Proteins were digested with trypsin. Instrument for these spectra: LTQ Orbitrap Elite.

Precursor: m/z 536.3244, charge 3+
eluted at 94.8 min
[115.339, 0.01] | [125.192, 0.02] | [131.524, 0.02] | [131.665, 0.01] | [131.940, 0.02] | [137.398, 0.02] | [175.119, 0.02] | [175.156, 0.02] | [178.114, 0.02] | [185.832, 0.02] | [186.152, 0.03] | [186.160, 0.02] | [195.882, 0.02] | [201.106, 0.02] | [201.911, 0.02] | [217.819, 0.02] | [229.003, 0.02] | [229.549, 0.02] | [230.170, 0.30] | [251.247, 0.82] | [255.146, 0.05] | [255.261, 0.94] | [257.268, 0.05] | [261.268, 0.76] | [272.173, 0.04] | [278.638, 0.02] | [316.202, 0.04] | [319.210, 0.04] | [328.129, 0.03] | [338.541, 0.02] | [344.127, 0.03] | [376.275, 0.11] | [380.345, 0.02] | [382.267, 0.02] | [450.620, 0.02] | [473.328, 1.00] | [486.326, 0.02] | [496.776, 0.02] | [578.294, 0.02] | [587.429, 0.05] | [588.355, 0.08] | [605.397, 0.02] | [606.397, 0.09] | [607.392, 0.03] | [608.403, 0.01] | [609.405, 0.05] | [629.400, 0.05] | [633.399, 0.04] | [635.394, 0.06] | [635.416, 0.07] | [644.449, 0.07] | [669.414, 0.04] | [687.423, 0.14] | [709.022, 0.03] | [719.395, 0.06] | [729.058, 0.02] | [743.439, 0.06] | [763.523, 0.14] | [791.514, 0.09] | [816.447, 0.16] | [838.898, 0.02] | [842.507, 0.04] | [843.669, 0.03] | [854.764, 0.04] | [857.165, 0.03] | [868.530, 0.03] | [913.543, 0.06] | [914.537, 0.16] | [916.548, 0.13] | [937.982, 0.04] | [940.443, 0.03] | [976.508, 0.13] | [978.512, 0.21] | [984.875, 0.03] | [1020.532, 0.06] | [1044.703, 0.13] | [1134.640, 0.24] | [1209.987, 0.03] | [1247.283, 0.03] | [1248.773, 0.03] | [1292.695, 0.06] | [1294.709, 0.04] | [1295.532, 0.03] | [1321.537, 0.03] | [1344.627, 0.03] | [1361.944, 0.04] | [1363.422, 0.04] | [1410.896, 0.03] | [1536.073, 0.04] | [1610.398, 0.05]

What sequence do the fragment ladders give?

The precursor appears at m/z 536.3244 with charge 3+; its neutral mass is 1605.951 Da.

y series from the C-terminal end, starting value H2O + H+ (19.018):
y1 376.275: +357.257 = K(+229.16)
y2 473.328: +97.053 = P
y3 588.355: +115.027 = D
y4 719.395: +131.040 = M
y5 816.447: +97.052 = P
y7 1020.532: +204.085 = a gap that fits F + G (order open)
From the last y ion to the intact peptide (MH+): 586.43 = K(+229.16) with the terminal +229.16

The b ions, taken from the N-terminus, build up from a proton (1.007):
b1 587.429: +586.422 = K(+229.16) with the terminal +229.16
b2 644.449: +57.020 = G
b3 791.514: +147.065 = F
b 1134.640: +343.126 = an unresolved gap
Mass difference, last b ion to MH+ minus H2O: 454.31 = a gap that fits K(+229.16) + P (order open)

It matches (+229.16)-K(+229.16)GFPMDPK(+229.16), which is 1605.952 Da by calculation.

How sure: 0.99
Peak identities:
473.328 y2
230.170 intact tag
1134.640 b6
816.447 y5
763.523 a3
376.275 y1
791.514 b3
588.355 y3
644.449 b2
1020.532 y7
719.395 y4
587.429 b1
344.127 PMD internal